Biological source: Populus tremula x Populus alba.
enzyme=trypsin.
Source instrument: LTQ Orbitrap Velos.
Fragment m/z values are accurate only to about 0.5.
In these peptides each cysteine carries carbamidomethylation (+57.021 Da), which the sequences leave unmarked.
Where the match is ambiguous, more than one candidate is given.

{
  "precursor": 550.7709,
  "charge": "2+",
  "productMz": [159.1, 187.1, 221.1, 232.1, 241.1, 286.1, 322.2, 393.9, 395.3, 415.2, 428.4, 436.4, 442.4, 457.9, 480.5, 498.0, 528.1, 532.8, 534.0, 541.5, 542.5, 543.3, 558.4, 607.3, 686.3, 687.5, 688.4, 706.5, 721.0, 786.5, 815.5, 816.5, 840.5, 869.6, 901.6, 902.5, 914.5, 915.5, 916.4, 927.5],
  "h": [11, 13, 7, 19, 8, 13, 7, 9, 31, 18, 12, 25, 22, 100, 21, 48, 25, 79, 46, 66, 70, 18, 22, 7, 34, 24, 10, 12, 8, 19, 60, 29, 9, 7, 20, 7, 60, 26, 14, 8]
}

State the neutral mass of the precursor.
1099.527 Da, calculated as (m/z − 1.00728) × 2.

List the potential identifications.
SVVEQYYGR
Estimated probability: 99%

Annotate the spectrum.
232.1 [y2 +GR]; 395.3 [y3 +Y]; 558.4 [y4 +Y]; 686.3 [y5 +Q]; 815.5 [y6 +E]; 914.5 [y7 +V]; 457.9 [y7++]; 187.1 [b2 +SV]; 286.1 [b3 +V]; 415.2 [b4 +E]; 543.3 [b5 +Q]; 706.5 [b6 +Y]; 869.6 [b7 +Y]; 159.1 [a2]; 541.5 [prec-H2O++]; 816.5 [y6 isotope]; 915.5 [y7 isotope]

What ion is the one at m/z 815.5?
m/z 815.5 = y6; the last 6 residues (EQYYGR), charge 1+.

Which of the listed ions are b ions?
b2, b3, b4, b5, b6 and b7.